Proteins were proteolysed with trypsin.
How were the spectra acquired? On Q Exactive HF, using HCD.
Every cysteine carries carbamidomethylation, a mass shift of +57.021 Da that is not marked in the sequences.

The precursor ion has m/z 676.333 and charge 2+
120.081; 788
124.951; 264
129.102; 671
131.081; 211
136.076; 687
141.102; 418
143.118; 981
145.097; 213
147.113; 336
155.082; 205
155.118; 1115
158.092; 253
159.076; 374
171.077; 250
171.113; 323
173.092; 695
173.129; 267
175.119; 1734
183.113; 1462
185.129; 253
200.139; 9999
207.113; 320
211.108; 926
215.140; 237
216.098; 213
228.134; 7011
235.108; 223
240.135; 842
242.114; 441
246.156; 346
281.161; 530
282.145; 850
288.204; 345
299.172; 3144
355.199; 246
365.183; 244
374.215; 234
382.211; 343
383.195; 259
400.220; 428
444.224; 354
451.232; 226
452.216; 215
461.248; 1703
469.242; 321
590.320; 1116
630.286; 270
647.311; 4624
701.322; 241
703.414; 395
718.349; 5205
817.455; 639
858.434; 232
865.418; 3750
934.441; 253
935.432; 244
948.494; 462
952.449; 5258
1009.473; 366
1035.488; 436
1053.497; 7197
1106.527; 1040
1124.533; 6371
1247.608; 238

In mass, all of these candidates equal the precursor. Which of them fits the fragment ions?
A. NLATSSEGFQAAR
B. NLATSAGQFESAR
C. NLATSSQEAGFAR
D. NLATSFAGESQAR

NLATSFAGESQAR, candidate D. b and y ions that find a matching peak: 11 for A, 10 for B, 10 for C and 13 for D.

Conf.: confident, 99%
Fragment annotation:
m/z 200.139: a2
m/z 1053.497: y10
m/z 228.134: b2
m/z 1124.533: y11
m/z 952.449: y9
m/z 718.349: y7
m/z 647.311: y6
m/z 865.418: y8
m/z 299.172: b3
m/z 175.119: y1
m/z 461.248: y4
m/z 211.108: b2-NH3
m/z 282.145: b3-NH3
m/z 120.081: imm. F
m/z 173.092: internal AT
m/z 281.161: b3-H2O
m/z 1035.488: y10-H2O
m/z 400.220: b4
m/z 444.224: y4-NH3
m/z 246.156: y2
m/z 382.211: b4-H2O
m/z 469.242: b5-H2O
m/z 207.113: internal SF-CO
m/z 630.286: y6-NH3
m/z 383.195: b4-NH3
m/z 158.092: y1-NH3
m/z 934.441: y9-H2O
m/z 185.129: internal LA
m/z 701.322: y7-NH3
m/z 374.215: y3
m/z 235.108: internal SF
m/z 145.097: internal AT-CO
m/z 216.098: internal SQ
m/z 155.082: internal AT-H2O